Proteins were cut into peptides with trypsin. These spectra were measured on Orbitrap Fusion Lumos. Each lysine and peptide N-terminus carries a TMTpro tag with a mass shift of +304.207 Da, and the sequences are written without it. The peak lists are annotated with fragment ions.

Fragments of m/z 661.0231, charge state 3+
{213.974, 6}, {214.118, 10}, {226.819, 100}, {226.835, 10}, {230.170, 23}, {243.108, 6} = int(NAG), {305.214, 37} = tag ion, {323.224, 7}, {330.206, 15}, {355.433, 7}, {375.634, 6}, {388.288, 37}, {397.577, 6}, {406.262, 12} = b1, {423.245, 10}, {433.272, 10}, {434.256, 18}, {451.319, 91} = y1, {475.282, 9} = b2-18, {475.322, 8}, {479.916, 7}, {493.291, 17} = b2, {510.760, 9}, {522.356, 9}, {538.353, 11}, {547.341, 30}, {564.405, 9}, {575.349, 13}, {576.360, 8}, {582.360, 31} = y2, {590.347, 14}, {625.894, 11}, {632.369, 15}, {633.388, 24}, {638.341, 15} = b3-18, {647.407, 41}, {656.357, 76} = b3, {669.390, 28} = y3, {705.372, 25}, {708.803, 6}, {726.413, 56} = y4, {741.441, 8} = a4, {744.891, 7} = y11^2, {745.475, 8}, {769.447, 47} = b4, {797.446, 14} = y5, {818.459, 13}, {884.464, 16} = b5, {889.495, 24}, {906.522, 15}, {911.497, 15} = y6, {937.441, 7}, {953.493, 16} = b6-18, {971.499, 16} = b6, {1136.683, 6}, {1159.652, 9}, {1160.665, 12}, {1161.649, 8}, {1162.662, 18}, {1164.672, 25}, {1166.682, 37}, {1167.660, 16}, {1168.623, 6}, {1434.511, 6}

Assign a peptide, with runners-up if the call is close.
TSYIN[+0.9840]SVNAGSMK
Confidence: 99%

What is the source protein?
Uncharacterized protein (Bd0462, Q6MQK4), residues 226 to 238.

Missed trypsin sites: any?
No missed cleavages.